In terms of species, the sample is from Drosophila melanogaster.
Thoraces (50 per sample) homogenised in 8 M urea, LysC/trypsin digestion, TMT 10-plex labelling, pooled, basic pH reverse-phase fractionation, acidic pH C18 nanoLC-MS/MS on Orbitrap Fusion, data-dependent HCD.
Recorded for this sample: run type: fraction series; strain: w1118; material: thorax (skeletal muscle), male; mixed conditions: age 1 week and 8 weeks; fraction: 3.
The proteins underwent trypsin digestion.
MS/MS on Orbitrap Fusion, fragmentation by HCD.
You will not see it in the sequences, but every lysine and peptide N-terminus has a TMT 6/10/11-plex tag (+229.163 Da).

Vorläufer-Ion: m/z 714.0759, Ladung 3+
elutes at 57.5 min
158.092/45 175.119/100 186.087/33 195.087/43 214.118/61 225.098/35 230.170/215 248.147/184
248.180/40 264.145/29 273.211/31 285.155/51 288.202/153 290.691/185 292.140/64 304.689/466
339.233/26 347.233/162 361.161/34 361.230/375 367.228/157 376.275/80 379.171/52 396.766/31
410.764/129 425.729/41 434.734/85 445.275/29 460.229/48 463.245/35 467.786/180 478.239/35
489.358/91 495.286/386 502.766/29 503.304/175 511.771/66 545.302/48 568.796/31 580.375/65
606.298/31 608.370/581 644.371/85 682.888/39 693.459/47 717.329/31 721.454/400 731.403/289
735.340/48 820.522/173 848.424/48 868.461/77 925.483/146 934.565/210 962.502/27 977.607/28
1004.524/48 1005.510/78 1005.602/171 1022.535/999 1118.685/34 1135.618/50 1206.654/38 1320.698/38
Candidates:
#1 HQLIVNALPGHSVQELR 0.99
Theoretical neutral mass: 2139.2116 Da
Matched intensity: 87%
Bonds covered: 15 of 16
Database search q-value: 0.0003
Protein: ubiquitinyl hydrolase 1 (Otud6, Q8MRW3)
Protein's organism: Drosophila melanogaster
Neutral mass: 2139.206 Da
Order not fixed by the main ion series: Q14-E15
Assignments: 175.119 y(1); 288.202 y(2); 545.302 y(4); 644.371 y(5); 731.403 y(6); 868.461 y(7); 434.734 y(7)²⁺; 925.483 y(8); 463.245 y(8)²⁺; 1022.535 y(9); 511.771 y(9)²⁺; 1135.618 y(10); 1206.654 y(11); 1320.698 y(12); 367.228 b(1); 495.286 b(2); 248.147 b(2)²⁺; 608.370 b(3); 304.689 b(3)²⁺; 721.454 b(4); 361.230 b(4)²⁺; 820.522 b(5); 410.764 b(5)²⁺; 934.565 b(6); 467.786 b(6)²⁺; 1005.602 b(7); 503.304 b(7)²⁺; 1118.685 b(8); 158.092 y(1)-NH3; 425.729 y(7)-H2O²⁺; 1004.524 y(9)-H2O; 1005.510 y(9)-NH3; 502.766 y(9)-H2O²⁺; 339.233 a(1); 580.375 a(3); 693.459 a(4); 977.607 a(7); 186.087 internal-NA; 195.087 internal-GH; 214.118 internal-VN; 225.098 internal-HS; 285.155 internal-VNA; 292.140 internal-PGH; 379.171 internal-PGHS; 478.239 internal-PGHSV; 606.298 internal-PGHSVQ; 230.170 cleaved tag